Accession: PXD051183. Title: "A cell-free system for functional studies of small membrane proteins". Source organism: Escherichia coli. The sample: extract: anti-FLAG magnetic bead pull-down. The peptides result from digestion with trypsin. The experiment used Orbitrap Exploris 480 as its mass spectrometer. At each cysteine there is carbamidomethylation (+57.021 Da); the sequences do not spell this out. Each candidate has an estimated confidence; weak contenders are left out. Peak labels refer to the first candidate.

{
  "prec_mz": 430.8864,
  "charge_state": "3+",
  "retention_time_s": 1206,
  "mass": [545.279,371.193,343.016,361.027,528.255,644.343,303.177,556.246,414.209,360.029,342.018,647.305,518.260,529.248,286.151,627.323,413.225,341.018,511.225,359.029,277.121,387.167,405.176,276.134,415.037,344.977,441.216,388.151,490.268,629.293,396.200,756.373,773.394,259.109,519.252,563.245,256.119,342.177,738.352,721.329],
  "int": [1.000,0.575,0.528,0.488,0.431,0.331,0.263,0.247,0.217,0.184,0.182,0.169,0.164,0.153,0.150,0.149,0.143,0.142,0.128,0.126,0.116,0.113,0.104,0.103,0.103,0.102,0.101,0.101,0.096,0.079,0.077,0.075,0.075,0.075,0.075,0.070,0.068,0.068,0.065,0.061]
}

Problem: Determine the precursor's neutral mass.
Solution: A neutral mass of 1289.637 Da follows from (m/z − 1.00728) × 3.

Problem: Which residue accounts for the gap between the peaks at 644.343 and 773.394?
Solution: The spacing of 129.051 matches glutamate (E), whose residue mass is 129.043.

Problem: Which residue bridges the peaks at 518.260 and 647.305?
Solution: A residue mass of 129.043, that of glutamate (E), matches the observed gap of 129.045.

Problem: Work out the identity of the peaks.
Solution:
m/z 259.109: FE-H2O internal
m/z 276.134: QF internal
m/z 277.121: FE internal
m/z 286.151: y2-NH3
m/z 303.177: y2
m/z 342.177: VNQ internal
m/z 371.193: b3
m/z 387.167: EQF-H2O internal
m/z 405.176: EQF internal
m/z 413.225: y3-H2O
m/z 414.209: y3-NH3
m/z 490.268: a4
m/z 518.260: b4
m/z 528.255: y4-NH3
m/z 545.279: y4
m/z 627.323: y5-NH3
m/z 629.293: b5-H2O
m/z 644.343: y5
m/z 647.305: b5
m/z 756.373: y6-NH3
m/z 773.394: y6

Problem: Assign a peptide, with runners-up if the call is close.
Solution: LEQFEVNQQR [confident]

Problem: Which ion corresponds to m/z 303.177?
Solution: It is y2 at m/z 303.177: the last 2 residues (QR), charge 1+.